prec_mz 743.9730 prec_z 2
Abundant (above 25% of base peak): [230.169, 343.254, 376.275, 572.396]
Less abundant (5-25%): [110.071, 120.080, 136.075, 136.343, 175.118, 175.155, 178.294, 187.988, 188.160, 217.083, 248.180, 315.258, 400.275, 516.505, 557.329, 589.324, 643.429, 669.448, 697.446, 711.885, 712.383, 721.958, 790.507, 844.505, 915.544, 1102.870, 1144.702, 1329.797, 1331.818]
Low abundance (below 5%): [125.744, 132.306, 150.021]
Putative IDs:
1. (tmt)-LGPTVFAPVK(tmt) - 0.99
Mods: a TMT 6/10/11-plex tag on the N-terminus and a TMT 6/10/11-plex tag on K10 | Elemental formula: C66[13C]8H121N13[15N]2O16 | Theoretical neutral mass: 1485.9325 Da | Error: -0.7 ppm | Share of listed intensity explained: 68% | Cleavages seen: 6 of 9 | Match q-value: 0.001 | Measured neutral mass: 1485.931 Da
Marked peaks:
- imm F, 120.080
- whole tag, 230.169
- a1+, 315.258
- b1+, 343.254
- y1+, 376.275
- b2+, 400.275
- y3+, 572.396
- y4+, 643.429
- a5+, 669.448
- b5+, 697.446
- y5+, 790.507
- b6+, 844.505
- b7+, 915.544
- y9+, 1144.702

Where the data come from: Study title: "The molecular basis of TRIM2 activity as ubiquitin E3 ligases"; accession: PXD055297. Species listed for the study: Homo sapiens and Mus musculus. The proteins underwent trypsin digestion. Fragmentation was carried out by HCD.